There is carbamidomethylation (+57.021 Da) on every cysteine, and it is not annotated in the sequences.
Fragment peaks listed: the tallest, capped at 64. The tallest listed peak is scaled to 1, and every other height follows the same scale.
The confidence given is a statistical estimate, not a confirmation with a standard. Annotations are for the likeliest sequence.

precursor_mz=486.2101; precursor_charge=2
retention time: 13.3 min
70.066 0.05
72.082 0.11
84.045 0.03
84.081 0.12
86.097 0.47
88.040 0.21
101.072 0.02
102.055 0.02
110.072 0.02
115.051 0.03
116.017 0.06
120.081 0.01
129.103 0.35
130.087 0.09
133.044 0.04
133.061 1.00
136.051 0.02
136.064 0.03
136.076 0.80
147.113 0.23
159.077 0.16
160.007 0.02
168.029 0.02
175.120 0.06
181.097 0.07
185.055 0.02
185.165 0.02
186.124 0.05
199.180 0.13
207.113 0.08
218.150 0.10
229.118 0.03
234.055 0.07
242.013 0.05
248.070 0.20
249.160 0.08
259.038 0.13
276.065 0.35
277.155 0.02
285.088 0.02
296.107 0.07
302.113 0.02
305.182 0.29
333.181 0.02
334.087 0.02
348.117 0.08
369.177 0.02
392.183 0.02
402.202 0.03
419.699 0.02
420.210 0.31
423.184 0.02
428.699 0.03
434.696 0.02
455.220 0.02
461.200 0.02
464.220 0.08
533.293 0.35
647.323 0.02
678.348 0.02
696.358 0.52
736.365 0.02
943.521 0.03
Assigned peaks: {"147.113": "y1 +K", "218.150": "y2 +A", "305.182": "y3 +S", "420.210": "y4 +D", "533.293": "y5 +L", "696.358": "y6 +Y", "428.699": "y7^2+ +C", "276.065": "b2 +DC", "129.103": "y1-18", "130.087": "y1-17", "402.202": "y4-18", "678.348": "y6-18", "88.040": "a1", "248.070": "a2", "159.077": "SA internal", "229.118": "LD internal", "249.160": "YL-28 internal", "277.155": "YL internal", "392.183": "YLD internal", "84.081": "imm(K-17)", "86.097": "imm(L/I)", "133.044": "imm(C(cam))", "136.076": "imm(Y)"}
Peptide: DCYLDSAK 99%
Modified residues: only the fixed ones | Molecular formula: C40H62N10O16S | Monoisotopic mass: 970.4066 Da | Share of listed intensity explained: 65% | Cleavages seen: 7 of 7 | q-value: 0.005 | Protein match: Gamma-butyrobetaine dioxygenase (BBOX1, O75936) | Organism: Homo sapiens | Precursor neutral mass: 970.406 Da | Residues whose order the peaks leave open: none

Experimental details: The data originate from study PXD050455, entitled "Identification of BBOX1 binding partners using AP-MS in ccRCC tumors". The sample comes from Homo sapiens. Conditions of this sample: material: cell-derived xenograft tumor; extract: HA-agarose immunoprecipitate, tryptic digest. Digested with trypsin. Run on Q Exactive HF, fragmented with HCD.